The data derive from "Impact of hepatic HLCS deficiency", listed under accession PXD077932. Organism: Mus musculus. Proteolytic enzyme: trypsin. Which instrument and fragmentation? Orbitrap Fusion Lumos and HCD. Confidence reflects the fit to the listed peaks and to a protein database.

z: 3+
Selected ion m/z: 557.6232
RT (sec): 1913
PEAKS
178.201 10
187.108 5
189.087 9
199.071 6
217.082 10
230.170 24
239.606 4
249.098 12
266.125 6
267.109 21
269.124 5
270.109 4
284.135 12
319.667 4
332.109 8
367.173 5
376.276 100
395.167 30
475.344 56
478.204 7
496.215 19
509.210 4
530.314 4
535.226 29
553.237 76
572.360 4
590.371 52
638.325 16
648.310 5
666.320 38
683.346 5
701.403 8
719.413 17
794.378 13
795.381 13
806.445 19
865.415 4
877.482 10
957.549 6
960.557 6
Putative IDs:
1) [+42.0106]-SHQTGIQASEDVK[+229.1629]: secure, 99%
Modifications: acetylation on the N-terminus and a TMT 6/10/11-plex tag on K13
Chemical formula: C67[13C]4H116N19[15N]O26
Calculated monoisotopic mass: 1669.8474 Da
Mass error: +0.2 ppm
Share of listed intensity explained: 91%
Cleavages seen: 11 of 12
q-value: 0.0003
Protein match: Twinfilin-1 (Twf1, Q91YR1)
Protein positions: 2-14
Stretches of unproven order: S1-H2
Annotated peaks:
189.09 → internal SE-CO
199.07 → internal SE-H2O
217.08 → internal SE
230.17 → cleaved tag
239.61 → b4-H2O^2
249.10 → b2-H2O
266.13 → internal HQ
267.11 → b2
332.11 → internal SED
367.17 → a3
376.28 → y1
395.17 → b3
475.34 → y2
478.20 → b4-H2O
496.22 → b4
535.23 → b5-H2O
553.24 → b5
572.36 → y3-H2O
590.37 → y3
638.33 → a6
648.31 → b6-H2O
666.32 → b6
701.40 → y4-H2O
719.41 → y4
794.38 → b7
795.38 → b7+i
806.45 → y5
865.42 → b8
877.48 → y6